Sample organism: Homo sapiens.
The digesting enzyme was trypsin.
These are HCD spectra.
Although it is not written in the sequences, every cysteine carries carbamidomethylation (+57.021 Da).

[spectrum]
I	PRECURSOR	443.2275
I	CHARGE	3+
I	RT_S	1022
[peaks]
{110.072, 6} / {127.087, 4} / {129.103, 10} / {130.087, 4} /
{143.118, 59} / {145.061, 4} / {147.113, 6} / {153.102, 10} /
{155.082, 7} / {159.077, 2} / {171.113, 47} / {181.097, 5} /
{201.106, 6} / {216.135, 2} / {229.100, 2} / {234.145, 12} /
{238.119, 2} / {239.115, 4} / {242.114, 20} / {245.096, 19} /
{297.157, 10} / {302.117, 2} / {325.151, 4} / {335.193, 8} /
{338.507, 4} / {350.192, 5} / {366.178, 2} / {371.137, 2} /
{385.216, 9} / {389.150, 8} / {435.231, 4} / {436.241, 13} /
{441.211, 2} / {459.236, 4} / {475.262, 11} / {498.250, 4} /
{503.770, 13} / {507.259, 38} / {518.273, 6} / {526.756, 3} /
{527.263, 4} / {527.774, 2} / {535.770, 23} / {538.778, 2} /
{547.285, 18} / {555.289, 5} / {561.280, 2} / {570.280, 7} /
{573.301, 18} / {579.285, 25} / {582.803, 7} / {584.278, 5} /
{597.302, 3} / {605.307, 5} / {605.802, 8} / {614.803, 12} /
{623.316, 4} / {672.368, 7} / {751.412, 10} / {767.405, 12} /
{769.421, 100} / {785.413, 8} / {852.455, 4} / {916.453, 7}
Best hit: VASGPM[+15.9949]PVHTTSK (near certain)
PTMs: oxidation on M6 | Elemental formula: C56H94N16O19S | Calculated mass: 1326.6602 Da | Explained intensity: 86% | Observed mass: 1326.661 Da
Peak labels: 769.421 [y7] | 143.118 [a2] | 171.113 [b2] | 507.259 [y9++] | 579.285 [y11++] | 535.770 [y10++] | 242.114 [int SGP] | 245.096 [int PM[+15.9949]] | 547.285 [y11-CH4SO++] | 573.301 [y5] | 503.770 [y10-CH4SO++] | 436.241 [y4] | 234.145 [y2] | 614.803 [y12++] | 475.262 [y9-CH4SO++] | 153.102 [b2-H2O] | 297.157 [b4-H2O] | 129.103 [y1-H2O] | 751.412 [y7-H2O] | 385.216 [y7++] | 389.150 [int SGPM[+15.9949]] | 335.193 [y3] | 605.802 [y12-H2O++] | 582.803 [y12-CH4SO++] | 570.280 [y11-H2O++] | 916.453 [y8] | 672.368 [y6] | 155.082 [int GP] | 110.072 [imm. H] | 147.113 [y1] | 555.289 [y5-H2O] | 498.250 [y9-H2O++] | 127.087 [int GP-CO] | 130.087 [y1-NH3] | 852.455 [y8-CH4SO] | 239.115 [int HT] | 623.316 [int PVHTTS] | 145.061 [int SG] | 159.077 [int AS] | 302.117 [int GPM[+15.9949]] | 216.135 [y2-H2O]